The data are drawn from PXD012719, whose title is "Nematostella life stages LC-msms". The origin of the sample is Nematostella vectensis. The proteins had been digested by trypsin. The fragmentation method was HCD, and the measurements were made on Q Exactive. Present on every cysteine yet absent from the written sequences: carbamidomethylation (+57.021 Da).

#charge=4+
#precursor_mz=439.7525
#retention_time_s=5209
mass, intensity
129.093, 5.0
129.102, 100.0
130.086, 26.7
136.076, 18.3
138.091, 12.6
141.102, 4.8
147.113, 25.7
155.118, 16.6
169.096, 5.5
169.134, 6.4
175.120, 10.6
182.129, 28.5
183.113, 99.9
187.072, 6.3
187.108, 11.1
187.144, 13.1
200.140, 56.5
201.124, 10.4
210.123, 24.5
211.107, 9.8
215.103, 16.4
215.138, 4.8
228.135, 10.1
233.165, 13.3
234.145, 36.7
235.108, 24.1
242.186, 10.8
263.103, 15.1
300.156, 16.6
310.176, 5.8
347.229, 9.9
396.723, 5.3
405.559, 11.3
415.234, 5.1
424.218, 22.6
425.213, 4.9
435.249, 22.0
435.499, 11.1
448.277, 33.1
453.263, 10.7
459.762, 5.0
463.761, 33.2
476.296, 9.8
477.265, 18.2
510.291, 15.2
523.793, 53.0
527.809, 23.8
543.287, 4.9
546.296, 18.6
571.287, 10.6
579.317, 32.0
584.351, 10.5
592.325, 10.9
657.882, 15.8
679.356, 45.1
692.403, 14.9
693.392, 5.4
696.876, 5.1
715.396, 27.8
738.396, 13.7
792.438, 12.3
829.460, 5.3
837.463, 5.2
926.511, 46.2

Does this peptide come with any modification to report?
No, none.

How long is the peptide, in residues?
Length: 15 residues.

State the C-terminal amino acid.
K = lysine.

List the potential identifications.
QVVDFLKPHIMTLSK, confident, 99%

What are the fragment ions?
mz,ion
129.102,y(1)-H2O
183.113,internal-LS-H2O
200.140,a(2)
523.793,b(9)-H2O++
926.511,y(8)
234.145,y(2)
463.761,y(8)++
448.277,y(4)
579.317,y(5)
715.396,y(12)++
130.086,y(1)-NH3
147.113,y(1)
210.123,b(2)-H2O
235.108,internal-DF-CO
527.809,y(9)++
424.218,b(4)-H2O
435.249,precursor-H2O++++
477.265,y(12)+++
215.103,internal-VD
657.882,y(11)++
510.291,y(13)+++
263.103,internal-DF
692.403,y(6)
187.144,internal-TL-CO
187.108,internal-VD-CO
435.499,precursor-NH3++++
242.186,internal-LK
571.287,b(5)-H2O
584.351,y(10)++
201.124,internal-LS
228.135,b(2)
347.229,y(3)
476.296,internal-LKPH
211.107,b(2)-NH3
310.176,b(3)-NH3
829.460,y(7)
696.876,b(12)-NH3++
415.234,y(7)++
215.138,internal-TL